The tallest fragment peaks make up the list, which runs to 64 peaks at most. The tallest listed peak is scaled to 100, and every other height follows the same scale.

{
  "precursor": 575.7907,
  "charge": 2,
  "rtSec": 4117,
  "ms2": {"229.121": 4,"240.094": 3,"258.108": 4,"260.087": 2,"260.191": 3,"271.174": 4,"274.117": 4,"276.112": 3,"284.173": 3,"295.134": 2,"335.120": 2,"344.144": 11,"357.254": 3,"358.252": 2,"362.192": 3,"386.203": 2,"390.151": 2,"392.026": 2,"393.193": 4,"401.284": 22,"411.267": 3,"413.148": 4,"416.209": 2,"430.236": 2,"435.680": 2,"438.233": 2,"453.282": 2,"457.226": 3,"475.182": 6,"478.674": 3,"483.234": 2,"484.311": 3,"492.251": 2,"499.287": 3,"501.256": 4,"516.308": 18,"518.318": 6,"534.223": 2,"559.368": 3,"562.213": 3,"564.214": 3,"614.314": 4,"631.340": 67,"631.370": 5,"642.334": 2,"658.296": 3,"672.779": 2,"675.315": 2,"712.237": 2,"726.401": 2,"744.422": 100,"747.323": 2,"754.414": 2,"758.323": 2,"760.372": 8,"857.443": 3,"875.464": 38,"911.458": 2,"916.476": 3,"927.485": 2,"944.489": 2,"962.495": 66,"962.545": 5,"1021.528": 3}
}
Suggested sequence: STSMLDDILR
Estimated confidence: 0.99
Not ruled out: nothing close
Precursor error: -2.7 ppm | Matched intensity: 72% | Bond coverage: 6 of 9 | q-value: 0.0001 | Neutral mass: 1149.567 Da
Ion assignments: 258.11 b3-18; 271.17 y2-17; 344.14 int. LDD; 401.28 y3; 438.23 y7^2; 457.23 int. LDDI; 475.18 int. MLDD; 499.29 y4-17; 516.31 y4; 614.31 y5-17; 631.34 y5; 726.40 y6-18; 744.42 y6; 857.44 y7-18; 875.46 y7; 944.49 y8-18; 962.50 y8

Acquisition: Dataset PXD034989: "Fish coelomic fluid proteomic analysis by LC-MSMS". Digestion of the proteins employed trypsin. For these measurements the instrument was timsTOF Pro.